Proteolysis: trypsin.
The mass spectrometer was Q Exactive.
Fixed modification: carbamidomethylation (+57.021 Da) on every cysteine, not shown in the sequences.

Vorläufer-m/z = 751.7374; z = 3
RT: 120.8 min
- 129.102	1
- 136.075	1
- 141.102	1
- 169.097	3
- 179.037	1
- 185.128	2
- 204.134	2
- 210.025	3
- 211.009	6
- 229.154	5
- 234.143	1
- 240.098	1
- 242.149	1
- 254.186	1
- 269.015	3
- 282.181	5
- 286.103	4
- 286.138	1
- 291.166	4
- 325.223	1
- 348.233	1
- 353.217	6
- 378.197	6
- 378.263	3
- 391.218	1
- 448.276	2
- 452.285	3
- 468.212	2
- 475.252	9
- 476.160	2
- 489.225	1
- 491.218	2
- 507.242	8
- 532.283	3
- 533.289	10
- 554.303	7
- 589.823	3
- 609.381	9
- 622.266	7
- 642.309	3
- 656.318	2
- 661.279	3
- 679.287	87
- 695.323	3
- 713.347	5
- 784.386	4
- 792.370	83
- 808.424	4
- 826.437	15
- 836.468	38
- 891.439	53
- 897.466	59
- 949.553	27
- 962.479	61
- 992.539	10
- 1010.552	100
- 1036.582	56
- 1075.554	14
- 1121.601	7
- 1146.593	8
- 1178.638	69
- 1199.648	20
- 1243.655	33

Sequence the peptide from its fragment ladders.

Neutral precursor mass: 2252.190 Da, from m/z 751.7374 at charge 3+.

y ions read from the C-terminal end; the starting point is water plus a proton (19.018):
y2 204.134: +185.116 = tentatively G + K, order unknown
y3 291.166: +87.032 = S
y4 378.197: +87.031 = S
y5 507.242: +129.045 = perhaps E
y6 622.266: +115.024 = D
y7 679.287: +57.021 = G
y8 792.370: +113.083 = L/I
y9 891.439: +99.069 = V
y10 962.479: +71.040 = A
y11 1075.554: +113.075 = L/I
y12 1146.593: +71.039 = A
y13 1243.655: +97.062 = P
From the end of the y ladder to the whole peptide (MH+): 1009.54 = an unread stretch

b ions in order from the N-terminus, measured from a proton (1.007):
b2 185.128: +184.121 = tentatively A + L/I, order unknown
b3 242.149: +57.021 = G
b 713.347: +471.198 = an unread stretch
b 826.437: +113.090 = L/I
b 897.466: +71.029 = A
b 1010.552: +113.086 = L/I
b 1178.638: +168.086 = tentatively A + P, order unknown

Together the steps give [184.121 Da]G[471.198 Da]LALPALAVLGD[129.045 Da]SS[185.116 Da], with each open stretch written as its mass. Leu and Ile weigh the same, so both are written L.

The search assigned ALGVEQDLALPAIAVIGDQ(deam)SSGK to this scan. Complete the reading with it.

184.121 = AL (calculated 184.121)
471.198 = VEQD (calculated 471.197)
129.045 = Q(deam) (calculated 129.043)
185.116 = GK (calculated 185.116)
Whole peptide: calculated 2252.190 Da, measured 2252.190.

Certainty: confident, 99%
Ion assignments: 129.102 (y1-H2O) | 141.102 (int PA-CO) | 169.097 (int PA) | 185.128 (b2) | 204.134 (y2) | 242.149 (b3) | 282.181 (int ALP) | 286.138 (int GVE) | 291.166 (y3) | 353.217 (int ALPA) | 378.197 (y4) | 452.285 (int PAIAV) | 489.225 (y5-H2O) | 507.242 (y5) | 622.266 (y6) | 661.279 (y7-H2O) | 679.287 (y7) | 713.347 (b7) | 792.370 (y8) | 808.424 (b8-H2O) | 826.437 (b8) | 891.439 (y9) | 897.466 (b9) | 962.479 (y10) | 992.539 (b10-H2O) | 1010.552 (b10) | 1075.554 (y11) | 1146.593 (y12) | 1178.638 (b12) | 1243.655 (y13)